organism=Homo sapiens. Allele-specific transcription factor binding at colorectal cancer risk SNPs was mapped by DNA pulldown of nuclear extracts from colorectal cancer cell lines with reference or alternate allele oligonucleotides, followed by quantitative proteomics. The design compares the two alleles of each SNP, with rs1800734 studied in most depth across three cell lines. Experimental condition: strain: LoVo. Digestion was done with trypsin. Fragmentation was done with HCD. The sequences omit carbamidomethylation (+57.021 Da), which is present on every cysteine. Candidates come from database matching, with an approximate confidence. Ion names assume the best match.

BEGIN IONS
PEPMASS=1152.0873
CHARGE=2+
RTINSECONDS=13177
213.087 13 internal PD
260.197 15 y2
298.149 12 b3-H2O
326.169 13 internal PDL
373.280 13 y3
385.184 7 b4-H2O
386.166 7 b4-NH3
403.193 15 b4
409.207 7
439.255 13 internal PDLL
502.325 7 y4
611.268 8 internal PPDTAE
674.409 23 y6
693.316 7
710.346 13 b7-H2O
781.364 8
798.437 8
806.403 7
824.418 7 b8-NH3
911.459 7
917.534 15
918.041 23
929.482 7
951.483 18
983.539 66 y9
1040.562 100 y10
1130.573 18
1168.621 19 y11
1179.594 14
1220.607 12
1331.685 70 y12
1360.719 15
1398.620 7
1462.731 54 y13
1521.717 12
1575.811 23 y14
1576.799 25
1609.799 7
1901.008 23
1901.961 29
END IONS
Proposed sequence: (+43.01)-GSKSPDLLMYQGPPDTAEIIK
Posterior probability: 98%
Calculated mass: 2302.1515 Da
Precursor error: +3.7 ppm
Bonds covered: 11 of 20
Source protein: Alpha-ketoglutarate dehydrogenase component 4 (KGD4, P82909)
Protein positions: 58-78
Taxon: Homo sapiens
Measured neutral mass: 2302.160 Da
Order taken from the database: G1-S4, P5-L7, P13-D15, T16-A17, I20-K21